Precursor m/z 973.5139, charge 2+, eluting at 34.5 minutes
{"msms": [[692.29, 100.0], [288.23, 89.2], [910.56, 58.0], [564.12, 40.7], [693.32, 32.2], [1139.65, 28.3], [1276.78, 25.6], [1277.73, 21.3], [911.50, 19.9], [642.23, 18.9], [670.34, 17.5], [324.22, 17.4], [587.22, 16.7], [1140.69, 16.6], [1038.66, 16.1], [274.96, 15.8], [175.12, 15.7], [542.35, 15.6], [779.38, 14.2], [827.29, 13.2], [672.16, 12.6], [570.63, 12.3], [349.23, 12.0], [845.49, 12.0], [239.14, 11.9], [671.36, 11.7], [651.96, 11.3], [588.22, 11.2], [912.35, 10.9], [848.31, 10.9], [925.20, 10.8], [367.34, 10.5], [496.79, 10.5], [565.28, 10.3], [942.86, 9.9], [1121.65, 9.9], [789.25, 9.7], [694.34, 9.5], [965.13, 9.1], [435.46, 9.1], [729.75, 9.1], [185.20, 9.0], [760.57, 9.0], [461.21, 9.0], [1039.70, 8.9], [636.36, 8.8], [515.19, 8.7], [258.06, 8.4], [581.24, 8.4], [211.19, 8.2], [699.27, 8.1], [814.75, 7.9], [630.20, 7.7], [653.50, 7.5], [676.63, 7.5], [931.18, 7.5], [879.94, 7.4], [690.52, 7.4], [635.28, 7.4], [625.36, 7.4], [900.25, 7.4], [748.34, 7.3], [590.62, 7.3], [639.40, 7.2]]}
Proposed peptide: STGTWHHTKPLLPSDLR
Match confidence: 99%
Modifications: none
Molecular formula: C87H136N26O25
Precursor mass error: -1.9 ppm
Explained intensity: 40%
Backbone bonds with an ion: 7 of 16
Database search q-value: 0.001
Observed mass: 1945.013 Da
Matched peaks:
y1+	175.12
y2+	288.23
b5-H2O+	515.19
y10++	570.63
y5+	587.22
a6+	642.23
b6+	670.34
a7+	779.38
y8+	910.56
y8+ isotope	911.50
y9+	1038.66
y9+ isotope	1039.70
y10-H2O+	1121.65
y10+	1139.65
y10+ isotope	1140.69
y11+	1276.78
y11+ isotope	1277.73

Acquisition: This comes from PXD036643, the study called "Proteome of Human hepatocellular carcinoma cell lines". Species sampled: Homo sapiens. Recorded for this sample: run type: fraction series; strain: HCCLM3; material: cultured cells; health: hepatocellular carcinoma; medium: DMEM with 10% fetal bovine serum; extract: whole-cell lysate tryptic peptides, high-pH reversed-phase fractionated; fraction: 6. Proteins were subjected to digestion with trypsin. Precursors were fragmented using HCD; instrument: Q Exactive HF. Expect fragment mass errors of up to 0.5 m/z.